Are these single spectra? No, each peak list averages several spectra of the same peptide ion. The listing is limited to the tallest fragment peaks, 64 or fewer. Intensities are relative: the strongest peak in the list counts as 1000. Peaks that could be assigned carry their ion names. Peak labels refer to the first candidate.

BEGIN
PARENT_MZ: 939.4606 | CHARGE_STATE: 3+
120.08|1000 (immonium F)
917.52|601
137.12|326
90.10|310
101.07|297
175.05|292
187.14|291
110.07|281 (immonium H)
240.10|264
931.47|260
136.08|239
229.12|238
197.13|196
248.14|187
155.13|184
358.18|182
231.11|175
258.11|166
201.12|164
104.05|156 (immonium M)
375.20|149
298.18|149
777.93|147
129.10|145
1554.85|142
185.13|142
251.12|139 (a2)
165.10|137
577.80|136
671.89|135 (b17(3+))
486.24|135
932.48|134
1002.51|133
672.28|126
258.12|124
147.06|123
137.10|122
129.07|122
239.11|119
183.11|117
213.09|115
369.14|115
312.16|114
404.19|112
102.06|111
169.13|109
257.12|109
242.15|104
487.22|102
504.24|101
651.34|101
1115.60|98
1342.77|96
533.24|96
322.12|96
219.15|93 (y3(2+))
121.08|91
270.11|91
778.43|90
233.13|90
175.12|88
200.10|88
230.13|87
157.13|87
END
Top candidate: MFQQE[+43.9898]VTITAPNGLHTR[+43.9898]PAAQFVK[+43.9898] (confidence 50%)

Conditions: This one is from Escherichia coli. Tandem mass spectra were obtained by HCD. Expect fragment mass errors of up to 0.5 m/z.